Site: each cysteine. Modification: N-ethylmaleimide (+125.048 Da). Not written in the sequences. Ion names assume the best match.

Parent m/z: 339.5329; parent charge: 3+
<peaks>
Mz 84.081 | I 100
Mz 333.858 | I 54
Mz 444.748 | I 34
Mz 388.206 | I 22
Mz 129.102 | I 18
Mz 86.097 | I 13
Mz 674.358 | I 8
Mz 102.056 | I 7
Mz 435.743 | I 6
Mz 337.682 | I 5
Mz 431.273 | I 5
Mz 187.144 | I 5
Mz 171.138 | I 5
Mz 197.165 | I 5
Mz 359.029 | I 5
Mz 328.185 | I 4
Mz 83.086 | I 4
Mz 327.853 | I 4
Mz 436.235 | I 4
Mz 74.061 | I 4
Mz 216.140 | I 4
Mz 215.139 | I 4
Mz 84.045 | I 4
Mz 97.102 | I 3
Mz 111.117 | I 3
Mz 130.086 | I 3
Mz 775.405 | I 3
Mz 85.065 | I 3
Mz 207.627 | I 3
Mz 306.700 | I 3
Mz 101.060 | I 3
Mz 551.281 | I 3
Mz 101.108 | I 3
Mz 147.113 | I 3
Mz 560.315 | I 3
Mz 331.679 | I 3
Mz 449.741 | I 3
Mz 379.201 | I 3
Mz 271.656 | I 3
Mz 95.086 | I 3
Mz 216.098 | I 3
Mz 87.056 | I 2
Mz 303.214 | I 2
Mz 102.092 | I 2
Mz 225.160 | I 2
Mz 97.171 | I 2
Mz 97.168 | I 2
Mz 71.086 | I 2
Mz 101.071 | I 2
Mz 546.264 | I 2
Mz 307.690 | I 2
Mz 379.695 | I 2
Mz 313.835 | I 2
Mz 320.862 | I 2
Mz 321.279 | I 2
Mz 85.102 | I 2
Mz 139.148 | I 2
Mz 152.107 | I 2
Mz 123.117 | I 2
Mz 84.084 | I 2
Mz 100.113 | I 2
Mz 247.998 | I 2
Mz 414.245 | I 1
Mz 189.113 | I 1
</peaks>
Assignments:
y1 +K 147.113
y1^2 74.061
y2 +R 303.214
y3 +Q 431.273
y3^2 216.140
y4 +E 560.315
y5 +N 674.358
y5^2 337.682
y6 +T 775.405
y6^2 388.206
y7^2 +L 444.748
b7^2 435.743
y1-18 129.102
y1-17 130.086
y3-17 414.245
y3-17^2 207.627
y4-18^2 271.656
y6-18^2 379.201
y6-17^2 379.695
y7-17^2 436.235
b2-17 225.160
a1 101.108
precursor-17^3 333.858
internal-LT-28 187.144
internal-LT 215.139
internal-TN 216.098
imm E-18 84.045
imm K-17 84.081
imm L/I 86.097
imm N 87.056
imm Q 101.071
imm E 102.056
Likeliest peptide: KLTNEQRK
Reliability: 99%
Modified residues: none
Calculated monoisotopic mass: 1015.5774 Da
Matched intensity: 80%
Protein: Large ribosomal subunit protein uL18 (RpL5, Q9W5R8)
Protein positions: 272-279
Observed mass: 1015.577 Da

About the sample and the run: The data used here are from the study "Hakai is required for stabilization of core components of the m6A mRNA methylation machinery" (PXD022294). Organism: Drosophila melanogaster. Conditions of this sample: strain: S2R+; material: cells; genotype: control knockdown (lacZ dsRNA). Protease: trypsin. Peptides were fragmented with HCD and the spectra were recorded on Q Exactive Plus.